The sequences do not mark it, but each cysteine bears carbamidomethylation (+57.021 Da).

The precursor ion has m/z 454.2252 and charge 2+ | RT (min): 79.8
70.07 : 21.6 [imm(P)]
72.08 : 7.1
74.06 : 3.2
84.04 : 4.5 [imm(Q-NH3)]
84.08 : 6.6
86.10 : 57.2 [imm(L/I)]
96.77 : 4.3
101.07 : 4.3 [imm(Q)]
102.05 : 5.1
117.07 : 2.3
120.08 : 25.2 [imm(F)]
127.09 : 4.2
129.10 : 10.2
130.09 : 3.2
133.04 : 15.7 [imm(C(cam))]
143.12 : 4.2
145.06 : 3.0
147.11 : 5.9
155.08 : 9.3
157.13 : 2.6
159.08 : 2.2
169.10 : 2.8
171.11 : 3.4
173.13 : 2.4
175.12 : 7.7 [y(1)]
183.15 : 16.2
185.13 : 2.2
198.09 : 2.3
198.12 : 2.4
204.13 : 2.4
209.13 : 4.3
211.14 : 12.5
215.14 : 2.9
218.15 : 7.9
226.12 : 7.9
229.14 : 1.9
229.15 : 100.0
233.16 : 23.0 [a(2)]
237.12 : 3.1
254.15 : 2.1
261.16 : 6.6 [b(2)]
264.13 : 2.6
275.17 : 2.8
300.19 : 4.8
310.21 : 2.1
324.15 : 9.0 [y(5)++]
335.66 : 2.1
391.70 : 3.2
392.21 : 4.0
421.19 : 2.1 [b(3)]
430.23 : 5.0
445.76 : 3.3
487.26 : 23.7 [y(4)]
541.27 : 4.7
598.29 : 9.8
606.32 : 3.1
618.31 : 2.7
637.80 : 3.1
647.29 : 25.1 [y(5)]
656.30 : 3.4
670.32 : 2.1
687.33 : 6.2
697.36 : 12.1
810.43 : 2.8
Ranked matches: {"FLCPQSR": "toss-up, 55%"}

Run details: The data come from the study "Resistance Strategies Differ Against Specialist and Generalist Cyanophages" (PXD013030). Recorded for this sample: organism: Synechococcus; treatment: cyanophage infection. Enzymatic digestion was performed using trypsin. Note that the data were acquired on Q Exactive with HCD fragmentation.